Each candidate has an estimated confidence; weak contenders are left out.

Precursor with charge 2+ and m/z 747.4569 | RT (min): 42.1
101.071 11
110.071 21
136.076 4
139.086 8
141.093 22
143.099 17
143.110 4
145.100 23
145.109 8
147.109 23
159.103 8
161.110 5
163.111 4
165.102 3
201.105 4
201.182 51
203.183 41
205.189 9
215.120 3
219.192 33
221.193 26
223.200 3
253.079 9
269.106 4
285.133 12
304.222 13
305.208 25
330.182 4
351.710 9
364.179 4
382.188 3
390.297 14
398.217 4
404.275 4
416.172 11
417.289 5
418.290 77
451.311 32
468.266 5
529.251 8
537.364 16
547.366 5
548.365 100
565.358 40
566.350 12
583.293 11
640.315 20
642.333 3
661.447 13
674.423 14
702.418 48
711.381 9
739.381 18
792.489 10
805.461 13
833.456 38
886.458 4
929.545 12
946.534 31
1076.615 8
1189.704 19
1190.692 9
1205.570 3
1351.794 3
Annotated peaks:
y1 +K(+304.21)	451.311
y2 +P	548.365
y3 +L	661.447
y4 +M	792.489
y5 +H	929.545
y6 +F	1076.615
b1 +(+304.21)-L	418.290
b2 +F	565.358
b3 +H	702.418
b4 +M	833.456
b5 +L	946.534
a1	390.297
a2	537.364
a3	674.423
a4	805.461
int. HM	269.106
int. FH	285.133
int. HML	382.188
int. FHM	416.172
int. FHML	529.251
imm(H)	110.071
cleaved tag	305.208
Proposed sequence: (+304.21)-LFHMLPK(+304.21)
Reliability: confident, 99%
Bond coverage: 6 of 6; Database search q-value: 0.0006

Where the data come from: Species of origin: Trichinella pseudospiralis. The sample: material: excretory-secretory products of muscle larvae; time: muscle larva stage; isolates mixed: USA, Australia, Russia (2 channels each). The digesting enzyme was trypsin. Source instrument: Q Exactive.